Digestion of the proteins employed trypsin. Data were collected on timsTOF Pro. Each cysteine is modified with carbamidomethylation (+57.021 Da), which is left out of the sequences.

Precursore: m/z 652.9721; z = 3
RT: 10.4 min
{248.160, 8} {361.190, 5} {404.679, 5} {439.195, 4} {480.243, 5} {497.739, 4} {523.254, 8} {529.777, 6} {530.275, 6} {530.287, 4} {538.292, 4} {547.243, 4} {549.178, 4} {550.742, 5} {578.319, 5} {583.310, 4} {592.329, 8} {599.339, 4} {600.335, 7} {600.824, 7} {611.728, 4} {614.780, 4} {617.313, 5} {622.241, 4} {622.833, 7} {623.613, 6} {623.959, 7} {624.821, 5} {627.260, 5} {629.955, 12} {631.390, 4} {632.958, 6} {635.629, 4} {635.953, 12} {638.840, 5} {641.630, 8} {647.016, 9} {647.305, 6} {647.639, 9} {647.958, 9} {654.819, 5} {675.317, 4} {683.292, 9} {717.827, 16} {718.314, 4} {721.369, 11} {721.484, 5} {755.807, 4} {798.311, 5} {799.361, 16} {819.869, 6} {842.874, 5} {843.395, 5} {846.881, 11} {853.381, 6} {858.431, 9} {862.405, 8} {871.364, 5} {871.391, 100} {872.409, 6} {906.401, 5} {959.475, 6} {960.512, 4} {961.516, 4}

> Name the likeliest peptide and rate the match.
SKGSYSCEVTHEGSTVTK, near certain, 99%

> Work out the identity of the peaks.
871.391: y(16)^2+; 717.827: y(13)^2+; 799.361: y(14)^2+; 721.369: y(7); 858.431: y(8); 683.292: b(12)^2+; 248.160: y(2); 523.254: b(5); 592.329: y(6); 623.959: y(17)^3+; 530.275: y(10)^2+ 13C; 529.777: y(10)^2+; 959.475: y(9); 480.243: y(9)^2+; 842.874: y(15)^2+; 361.190: y(7)^2+